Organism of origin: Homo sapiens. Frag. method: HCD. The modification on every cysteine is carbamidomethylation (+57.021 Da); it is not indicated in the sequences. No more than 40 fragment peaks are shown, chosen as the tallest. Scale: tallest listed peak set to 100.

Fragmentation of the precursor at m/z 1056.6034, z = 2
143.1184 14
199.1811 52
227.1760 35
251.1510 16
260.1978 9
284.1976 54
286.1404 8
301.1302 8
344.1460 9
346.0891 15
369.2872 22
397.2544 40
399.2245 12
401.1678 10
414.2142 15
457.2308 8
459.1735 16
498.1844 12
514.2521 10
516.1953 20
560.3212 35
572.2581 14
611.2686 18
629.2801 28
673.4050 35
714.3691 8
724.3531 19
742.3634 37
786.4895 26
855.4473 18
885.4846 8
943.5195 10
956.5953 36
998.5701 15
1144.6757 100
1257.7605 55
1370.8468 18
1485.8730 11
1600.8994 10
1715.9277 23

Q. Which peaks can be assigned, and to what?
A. 1144.68 is y(10), 1257.76 is y(11), 284.20 is b(3), 199.18 is a(2), 397.25 is y(3), 742.36 is b(7), 956.60 is y(8), 227.18 is b(2), 673.41 is y(5), 560.32 is y(4), 786.49 is y(6), 724.35 is b(7)-H2O, 855.45 is b(8), 1370.85 is y(12), 459.17 is internal IDDD, 251.15 is internal HL, 346.09 is internal DDD, 414.21 is internal LYH, 399.22 is internal IGID, 1485.87 is y(13), 943.52 is y(17)++, 1600.90 is y(14), 401.17 is internal GIDD, 344.15 is internal IDD, 260.20 is y(2), 286.14 is internal GID, 301.13 is internal YH, 714.37 is a(7), 457.23 is internal DDLL

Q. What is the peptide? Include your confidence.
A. LIGIDDDLLSTGIILYHLK
How sure: very strong

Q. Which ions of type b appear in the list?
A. b2, b3, b7 and b8.

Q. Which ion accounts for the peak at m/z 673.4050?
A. m/z 673.4050 represents y(5), namely the last 5 residues (LYHLK), charge 1+.

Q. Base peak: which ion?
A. m/z 1144.6757 is identified as y(10), representing the last 10 residues (STGIILYHLK), charge 1+.